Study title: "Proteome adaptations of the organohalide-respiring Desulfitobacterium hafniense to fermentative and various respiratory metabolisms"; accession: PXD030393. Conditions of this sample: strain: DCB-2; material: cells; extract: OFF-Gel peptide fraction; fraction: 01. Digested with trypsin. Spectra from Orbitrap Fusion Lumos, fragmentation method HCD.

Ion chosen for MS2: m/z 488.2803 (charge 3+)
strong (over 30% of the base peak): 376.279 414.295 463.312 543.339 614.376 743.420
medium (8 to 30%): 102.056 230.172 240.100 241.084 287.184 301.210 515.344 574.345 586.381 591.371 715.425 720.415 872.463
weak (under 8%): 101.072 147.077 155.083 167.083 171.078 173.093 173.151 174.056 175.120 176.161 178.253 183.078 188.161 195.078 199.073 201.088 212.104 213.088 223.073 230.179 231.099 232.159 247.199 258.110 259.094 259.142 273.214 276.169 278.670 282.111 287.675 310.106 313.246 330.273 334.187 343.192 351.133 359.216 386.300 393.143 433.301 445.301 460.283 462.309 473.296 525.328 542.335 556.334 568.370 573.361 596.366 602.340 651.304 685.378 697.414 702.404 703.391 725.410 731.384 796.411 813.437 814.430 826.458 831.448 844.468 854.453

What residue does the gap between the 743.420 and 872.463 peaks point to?
Peak-to-peak difference 129.043; matches glutamate (E), residue mass 129.043.

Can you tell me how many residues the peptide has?
A total of 9 residues.

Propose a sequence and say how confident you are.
{"[+229.1629]-ALEAEEQSK[+229.1629]": "very high, 99%"}

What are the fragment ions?
imm Q = 101.072; imm E = 102.056; EA-CO internal = 173.093; EA-H2O internal = 183.078; EA internal = 201.088; cleaved tag = 230.172; EE-CO internal = 231.099; y2(2+) = 232.159; EQ-H2O internal = 240.100; EE-H2O internal = 241.084; EQ internal = 258.110; EE internal = 259.094; a1 = 273.214; y3-H2O(2+) = 287.184; y3-NH3(2+) = 287.675; b1 = 301.210; y1 = 376.279; a2 = 386.300; b2 = 414.295; y2-H2O = 445.301; y2 = 463.312; a3 = 515.344; b3-H2O = 525.328; b3 = 543.339; y3-H2O = 573.361; y3-NH3 = 574.345; a4 = 586.381; y3 = 591.371; b4-H2O = 596.366; b4 = 614.376; y4-H2O = 702.404; y4-NH3 = 703.391; a5 = 715.425; y4 = 720.415; b5-H2O = 725.410; b5 = 743.420; y5-H2O = 831.448; a6 = 844.468; b6-H2O = 854.453; b6 = 872.463

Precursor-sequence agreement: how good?
The computed m/z is 488.2766; the error is therefore +7.5 ppm.

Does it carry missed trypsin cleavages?
No, none.

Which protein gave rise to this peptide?
Chromosome partition protein Smc (smc, B8FRR8), residues 782 to 790.

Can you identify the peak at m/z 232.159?
The ion y2(2+) accounts for m/z 232.159: the last 2 residues (SK), charge 2+.